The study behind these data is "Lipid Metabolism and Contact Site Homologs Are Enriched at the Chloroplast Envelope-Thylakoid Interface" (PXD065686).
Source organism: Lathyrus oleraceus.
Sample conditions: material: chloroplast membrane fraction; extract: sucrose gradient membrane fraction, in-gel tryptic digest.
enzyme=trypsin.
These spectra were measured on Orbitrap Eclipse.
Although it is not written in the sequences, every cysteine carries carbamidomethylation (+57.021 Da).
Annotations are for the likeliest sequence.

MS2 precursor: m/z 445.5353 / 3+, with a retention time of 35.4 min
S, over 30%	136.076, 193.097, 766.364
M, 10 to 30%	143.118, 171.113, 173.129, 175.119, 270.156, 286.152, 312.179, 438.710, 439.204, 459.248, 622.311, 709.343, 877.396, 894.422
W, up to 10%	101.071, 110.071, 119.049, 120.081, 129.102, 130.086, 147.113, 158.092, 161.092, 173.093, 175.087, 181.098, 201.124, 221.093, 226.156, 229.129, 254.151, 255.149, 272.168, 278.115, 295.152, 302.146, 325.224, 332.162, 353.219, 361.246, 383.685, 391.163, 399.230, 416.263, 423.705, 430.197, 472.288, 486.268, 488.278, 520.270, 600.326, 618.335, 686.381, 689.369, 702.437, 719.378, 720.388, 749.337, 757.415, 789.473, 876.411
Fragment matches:
101.071 → immonium Q
110.071 → immonium H
120.081 → immonium F
136.076 → immonium Y
158.092 → y1-NH3
175.119 → y1
193.097 → a2
221.093 → b2
278.115 → b3
295.152 → y2-NH3
312.179 → y2
383.685 → y6²⁺
438.710 → y7-H2O²⁺
439.204 → y7-NH3²⁺
459.248 → y3
622.311 → y4
709.343 → y5
749.337 → y6-NH3
766.364 → y6
876.411 → y7-H2O
877.396 → y7-NH3
894.422 → y7
Possible sequences:
- GYGYQGSYFHR (confidence 99%)
Modified residues: none
Precursor error: +0.1 ppm
Intensity explained: 66%
Cleavages seen: 9 of 10
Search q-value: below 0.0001
Species: Pisum sativum